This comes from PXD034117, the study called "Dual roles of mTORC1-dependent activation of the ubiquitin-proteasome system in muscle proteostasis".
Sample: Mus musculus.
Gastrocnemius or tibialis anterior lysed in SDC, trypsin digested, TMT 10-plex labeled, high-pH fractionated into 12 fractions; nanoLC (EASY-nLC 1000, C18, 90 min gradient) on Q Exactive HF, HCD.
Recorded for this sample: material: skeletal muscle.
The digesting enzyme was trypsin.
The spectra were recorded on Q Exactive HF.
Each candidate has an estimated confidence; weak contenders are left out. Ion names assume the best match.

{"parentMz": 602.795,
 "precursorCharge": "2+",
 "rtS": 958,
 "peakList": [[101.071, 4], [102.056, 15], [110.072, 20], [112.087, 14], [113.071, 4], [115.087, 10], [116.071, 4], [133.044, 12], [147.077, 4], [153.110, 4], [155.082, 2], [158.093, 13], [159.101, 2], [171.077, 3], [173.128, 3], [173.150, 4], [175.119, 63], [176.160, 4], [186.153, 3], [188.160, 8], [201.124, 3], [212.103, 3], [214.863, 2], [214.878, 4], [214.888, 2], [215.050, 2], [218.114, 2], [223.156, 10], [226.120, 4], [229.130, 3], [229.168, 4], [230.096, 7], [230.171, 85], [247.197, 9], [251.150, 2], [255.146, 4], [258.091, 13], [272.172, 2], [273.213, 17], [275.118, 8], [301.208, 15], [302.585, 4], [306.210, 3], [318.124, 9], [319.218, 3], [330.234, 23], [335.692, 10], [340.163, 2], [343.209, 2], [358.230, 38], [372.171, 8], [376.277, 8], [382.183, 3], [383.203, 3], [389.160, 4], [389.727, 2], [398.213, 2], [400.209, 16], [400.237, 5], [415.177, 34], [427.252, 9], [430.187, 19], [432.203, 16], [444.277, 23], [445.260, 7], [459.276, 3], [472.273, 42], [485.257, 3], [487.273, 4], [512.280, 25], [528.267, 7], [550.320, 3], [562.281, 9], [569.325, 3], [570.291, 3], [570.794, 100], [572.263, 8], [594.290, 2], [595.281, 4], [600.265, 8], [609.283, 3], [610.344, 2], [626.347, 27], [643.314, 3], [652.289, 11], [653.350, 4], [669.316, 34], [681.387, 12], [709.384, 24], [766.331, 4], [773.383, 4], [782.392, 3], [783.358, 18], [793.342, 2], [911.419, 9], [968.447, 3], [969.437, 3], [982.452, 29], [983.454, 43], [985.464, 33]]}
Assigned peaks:
* 175.119 = y1
* 432.203 = y3
* 358.230 = b1
* 472.273 = b2
* 569.325 = b3
* 626.347 = b4
* 773.383 = b5
* 158.093 = y1-NH3
* 318.124 = y2-NH3
* 415.177 = y3-NH3
* 572.263 = y5-CH4SO
* 669.316 = y6-CH4SO
* 783.358 = y7-CH4SO
* 709.384 = b5-CH4SO
* 330.234 = a1
* 444.277 = a2
* 570.794 = parent-CH4SO++
* 101.071 = imm Q
* 112.087 = imm R-NH3
* 133.044 = imm C(cam)
* 230.171 = intact tag
Peptide candidates:
#1 [+229.1629]-QNPGM[+15.9949]PC[+57.0215]R	firm, 99%
Molecular formula: C45[13C]4H82N15[15N]O15S2
Calculated monoisotopic mass: 1203.5692 Da
Cleavages seen: 6 of 7
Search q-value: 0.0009
From protein: N-acyl-aromatic-L-amino acid amidohydrolase (carboxylate-forming) (Acy3, Q91XE4)
Position in protein: 145-152
Species: Mus musculus
Measured neutral mass: 1203.575 Da
Stretches of unproven order: P6-C7